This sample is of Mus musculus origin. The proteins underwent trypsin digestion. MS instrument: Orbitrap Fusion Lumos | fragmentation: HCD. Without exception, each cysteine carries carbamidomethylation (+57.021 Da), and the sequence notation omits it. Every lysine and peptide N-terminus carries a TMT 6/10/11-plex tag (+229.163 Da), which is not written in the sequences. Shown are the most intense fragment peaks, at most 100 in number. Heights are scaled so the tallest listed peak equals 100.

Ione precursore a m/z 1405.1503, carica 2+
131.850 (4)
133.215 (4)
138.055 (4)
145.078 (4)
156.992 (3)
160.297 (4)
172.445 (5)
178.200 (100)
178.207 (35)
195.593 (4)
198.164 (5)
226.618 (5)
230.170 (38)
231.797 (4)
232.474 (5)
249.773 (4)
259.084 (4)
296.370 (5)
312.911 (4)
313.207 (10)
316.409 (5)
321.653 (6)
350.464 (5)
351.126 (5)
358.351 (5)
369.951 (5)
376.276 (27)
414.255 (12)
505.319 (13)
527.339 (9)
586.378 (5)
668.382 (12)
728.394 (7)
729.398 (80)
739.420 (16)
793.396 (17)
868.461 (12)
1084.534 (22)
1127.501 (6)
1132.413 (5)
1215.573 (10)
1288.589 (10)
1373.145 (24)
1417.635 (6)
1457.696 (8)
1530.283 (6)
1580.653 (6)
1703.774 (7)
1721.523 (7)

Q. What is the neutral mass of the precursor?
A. Mass (neutral) 2808.286 Da, computed as (m/z − 1.00728) × 2.

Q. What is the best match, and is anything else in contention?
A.
1. M(ox)TLSDPSEMDELMSEEAYEK 99%

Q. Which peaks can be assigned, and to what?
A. 230.17 is cleaved tag; 376.28 is y1; 414.26 is b2-CH4SO; 505.32 is y2; 527.34 is b3-CH4SO; 668.38 is y3; 729.40 is b5-CH4SO; 739.42 is y4; 793.40 is b5; 868.46 is y5; 1084.53 is y7; 1215.57 is y8; 1288.59 is b10-CH4SO; 1373.15 is prec-CH4SO^2; 1417.64 is b11-CH4SO; 1457.70 is y10; 1703.77 is y12

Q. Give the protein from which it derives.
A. Glycine cleavage system H protein, mitochondrial (Gcsh, Q91WK5), residues 144 to 163.

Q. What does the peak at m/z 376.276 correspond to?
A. At m/z 376.276 the ion is y1, which denotes the last residue (K), charge 1+.

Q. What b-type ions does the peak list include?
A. b5.